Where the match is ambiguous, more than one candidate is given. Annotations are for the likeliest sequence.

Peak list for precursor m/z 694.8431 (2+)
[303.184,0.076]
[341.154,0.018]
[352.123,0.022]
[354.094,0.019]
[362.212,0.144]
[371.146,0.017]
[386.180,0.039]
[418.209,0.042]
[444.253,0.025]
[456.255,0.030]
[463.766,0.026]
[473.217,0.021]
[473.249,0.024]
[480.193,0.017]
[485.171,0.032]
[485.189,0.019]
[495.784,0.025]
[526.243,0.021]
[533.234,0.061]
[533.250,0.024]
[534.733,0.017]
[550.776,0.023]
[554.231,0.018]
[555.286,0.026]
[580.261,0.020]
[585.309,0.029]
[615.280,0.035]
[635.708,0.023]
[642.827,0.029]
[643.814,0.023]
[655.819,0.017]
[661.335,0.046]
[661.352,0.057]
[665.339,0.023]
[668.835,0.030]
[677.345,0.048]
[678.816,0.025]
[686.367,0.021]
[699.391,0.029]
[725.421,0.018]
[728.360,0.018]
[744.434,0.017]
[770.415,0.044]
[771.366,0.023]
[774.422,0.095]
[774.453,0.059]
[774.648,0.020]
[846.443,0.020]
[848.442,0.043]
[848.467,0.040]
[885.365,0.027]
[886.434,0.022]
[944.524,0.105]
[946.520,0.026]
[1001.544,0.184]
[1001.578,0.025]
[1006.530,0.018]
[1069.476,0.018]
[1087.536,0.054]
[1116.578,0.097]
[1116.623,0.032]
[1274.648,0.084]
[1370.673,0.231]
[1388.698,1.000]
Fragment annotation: 303.184 y2+, 418.209 y3+, 533.234 y4+, 661.335 y5+, 774.422 y6+, 444.253 y7++, 944.524 y8+, 1001.544 y9+, 1116.578 y10+, 1274.648 y12+, 615.280 b7+, 728.360 b8+, 463.766 y8-H2O++, 585.309 y11-H2O++, 485.171 b6-NH3+, 1069.476 b11-NH3+, 1388.698 p+
Hits: {"NSADGGILKDDQR": "99%"}
Calculated mass: 1387.6692 Da; Error: +1.8 ppm; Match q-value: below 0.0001; Observed mass: 1387.672 Da; Residues whose order the peaks leave open: S2-A3, Q12-R13

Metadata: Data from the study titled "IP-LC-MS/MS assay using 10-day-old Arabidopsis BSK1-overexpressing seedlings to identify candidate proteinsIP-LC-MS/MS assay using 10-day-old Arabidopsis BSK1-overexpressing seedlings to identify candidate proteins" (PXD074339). Taxon: Arabidopsis thaliana. Experimental condition: material: seedlings; time: 10 days; extract: anti-GFP immunoprecipitation. Proteins were digested with trypsin. The measurements used timsTOF Pro as the mass spectrometer and CID for fragmentation.